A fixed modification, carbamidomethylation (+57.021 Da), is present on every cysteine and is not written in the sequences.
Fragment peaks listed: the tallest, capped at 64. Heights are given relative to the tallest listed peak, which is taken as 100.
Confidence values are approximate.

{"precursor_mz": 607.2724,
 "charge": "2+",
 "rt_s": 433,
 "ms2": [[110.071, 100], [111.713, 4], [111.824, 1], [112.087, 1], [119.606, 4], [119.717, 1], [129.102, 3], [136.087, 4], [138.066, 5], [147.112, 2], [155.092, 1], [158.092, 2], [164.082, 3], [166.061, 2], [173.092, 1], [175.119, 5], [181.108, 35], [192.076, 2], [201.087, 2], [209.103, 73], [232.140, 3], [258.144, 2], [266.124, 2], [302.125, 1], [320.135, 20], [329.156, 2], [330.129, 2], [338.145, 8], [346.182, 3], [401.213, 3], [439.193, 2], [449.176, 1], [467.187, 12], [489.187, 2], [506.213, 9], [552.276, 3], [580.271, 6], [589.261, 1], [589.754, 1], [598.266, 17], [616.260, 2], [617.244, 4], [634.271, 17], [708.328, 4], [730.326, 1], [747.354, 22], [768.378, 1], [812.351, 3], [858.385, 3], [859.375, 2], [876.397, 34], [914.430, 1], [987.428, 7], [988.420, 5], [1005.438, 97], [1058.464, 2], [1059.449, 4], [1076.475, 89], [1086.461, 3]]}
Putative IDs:
1. HAEEIQCNGR | firm, 99%
PTMs: only the fixed ones
Elemental formula: C47H76N18O18S
Mass error: -0.3 ppm
Explained intensity: 92%
Backbone bonds with an ion: 9 of 9
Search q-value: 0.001
From protein: Cysteine and glycine-rich protein 3 (CSRP3, P50461)
Observed mass: 1212.530 Da
Termini: one end was not made by the enzyme
Interpreted peaks:
imm H: 110.07
imm R-NH3: 112.09
y1-NH3: 158.09
internal AE-CO: 173.09
y1: 175.12
a2: 181.11
internal AE: 201.09
b2: 209.10
y2: 232.14
b3-H2O: 320.14
y3-NH3: 329.16
internal AEE: 330.13
b3: 338.15
y3: 346.18
a4: 439.19
b4-H2O: 449.18
b4: 467.19
y4-NH3: 489.19
y4: 506.21
a5: 552.28
b5: 580.27
precursor-H2O 2+: 598.27
y5-NH3: 617.24
y5: 634.27
b6: 708.33
y6-NH3: 730.33
y6: 747.35
y7-H2O: 858.39
y7-NH3: 859.38
y7: 876.40
y8-H2O: 987.43
y8-NH3: 988.42
y8: 1005.44
y9-H2O: 1058.46
y9-NH3: 1059.45
y9: 1076.48

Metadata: Sample organism: Homo sapiens. Experimental condition: material: right atrium biopsy; clinical group: mitral valve regurgitation; fraction: 2. Proteins were proteolysed with trypsin. Setup: Q Exactive, HCD.